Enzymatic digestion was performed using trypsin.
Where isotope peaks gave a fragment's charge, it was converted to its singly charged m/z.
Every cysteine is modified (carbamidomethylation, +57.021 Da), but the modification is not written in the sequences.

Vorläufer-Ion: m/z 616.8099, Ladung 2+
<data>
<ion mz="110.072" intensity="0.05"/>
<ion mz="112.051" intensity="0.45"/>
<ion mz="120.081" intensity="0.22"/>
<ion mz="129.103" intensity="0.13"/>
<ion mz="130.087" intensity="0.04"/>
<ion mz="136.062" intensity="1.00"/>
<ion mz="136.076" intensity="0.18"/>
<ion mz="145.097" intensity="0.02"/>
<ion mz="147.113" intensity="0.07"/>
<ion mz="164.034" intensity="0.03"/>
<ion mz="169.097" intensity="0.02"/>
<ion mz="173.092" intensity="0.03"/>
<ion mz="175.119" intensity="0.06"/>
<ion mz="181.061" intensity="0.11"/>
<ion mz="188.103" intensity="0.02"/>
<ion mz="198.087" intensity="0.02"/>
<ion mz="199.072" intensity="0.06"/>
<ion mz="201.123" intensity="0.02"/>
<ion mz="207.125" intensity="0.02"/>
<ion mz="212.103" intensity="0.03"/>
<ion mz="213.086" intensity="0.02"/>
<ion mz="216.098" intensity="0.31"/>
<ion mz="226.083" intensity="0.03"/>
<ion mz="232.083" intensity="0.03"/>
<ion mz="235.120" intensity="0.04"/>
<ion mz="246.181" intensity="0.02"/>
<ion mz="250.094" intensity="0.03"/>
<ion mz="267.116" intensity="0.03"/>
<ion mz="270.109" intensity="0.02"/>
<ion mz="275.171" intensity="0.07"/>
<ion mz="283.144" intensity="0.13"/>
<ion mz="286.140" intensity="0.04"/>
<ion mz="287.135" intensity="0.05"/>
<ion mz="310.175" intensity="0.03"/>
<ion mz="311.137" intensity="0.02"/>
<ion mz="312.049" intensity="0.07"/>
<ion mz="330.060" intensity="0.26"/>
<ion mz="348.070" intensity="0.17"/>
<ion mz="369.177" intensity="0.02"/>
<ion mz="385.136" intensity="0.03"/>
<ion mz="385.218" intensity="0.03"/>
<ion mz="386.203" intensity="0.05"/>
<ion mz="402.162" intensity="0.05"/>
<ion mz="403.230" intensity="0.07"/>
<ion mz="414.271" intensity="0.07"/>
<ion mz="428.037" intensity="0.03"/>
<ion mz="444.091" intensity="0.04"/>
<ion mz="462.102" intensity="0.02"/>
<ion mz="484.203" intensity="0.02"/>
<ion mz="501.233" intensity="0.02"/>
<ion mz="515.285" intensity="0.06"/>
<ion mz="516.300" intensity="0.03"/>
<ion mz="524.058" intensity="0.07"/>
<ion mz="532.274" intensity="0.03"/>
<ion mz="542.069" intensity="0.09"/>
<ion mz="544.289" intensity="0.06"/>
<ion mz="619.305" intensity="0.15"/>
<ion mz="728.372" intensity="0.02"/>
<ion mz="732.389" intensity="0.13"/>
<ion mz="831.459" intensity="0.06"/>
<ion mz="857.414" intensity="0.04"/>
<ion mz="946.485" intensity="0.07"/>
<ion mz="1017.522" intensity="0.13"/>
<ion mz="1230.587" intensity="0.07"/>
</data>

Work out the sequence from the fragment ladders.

With a charge of 2+, the precursor at m/z 616.8099 amounts to 1231.605 Da as a neutral molecule.

y ions, from the C-terminus, starting at water plus a proton (19.018):
y1 147.113: +128.095 = K
y 275.171: +128.058 = maybe Q, or A + G; order not shown
y 403.230: +128.059 = Q
y 532.274: +129.044 = E
y 619.305: +87.031 = S
y 732.389: +113.084 = L/I
y 831.459: +99.070 = V
y 946.485: +115.026 = D
y 1017.522: +71.037 = A
Last y -> MH+ (whole peptide): 215.09 = maybe N + T, or Q + S; order not shown

The b-ion series, read from the N-terminus, with a start of 1.007 (one proton):
b2 216.098: +215.091 = maybe N + T, or Q + S; order not shown
b3 287.135: +71.037 = A
b4 402.162: +115.027 = D
b5 501.233: +99.071 = V

Combined: [215.091 Da]ADVLSEQ[128.058 Da]K. These steps give only the mass of each gap. L = Leu or Ile.

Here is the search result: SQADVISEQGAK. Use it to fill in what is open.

SQ accounts for the 215.091 gap (calc. 215.091).
GA accounts for the 128.058 gap (calc. 128.059).
Peptide mass: 1231.604 Da (calculated).

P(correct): 0.99
Marked peaks:
y1 147.11
y3 275.17
y4 403.23
y5 532.27
y6 619.31
y7 732.39
y8 831.46
y9 946.49
y10 1017.52
b2 216.10
b3 287.14
b4 402.16
b5 501.23
y1-H2O 129.10
y1-NH3 130.09
y2-NH3 201.12
y4-H2O 385.22
y4-NH3 386.20
b2-H2O 198.09
b2-NH3 199.07
b3-NH3 270.11
b4-NH3 385.14
b5-NH3 484.20
a2 188.10
internal ADV 286.14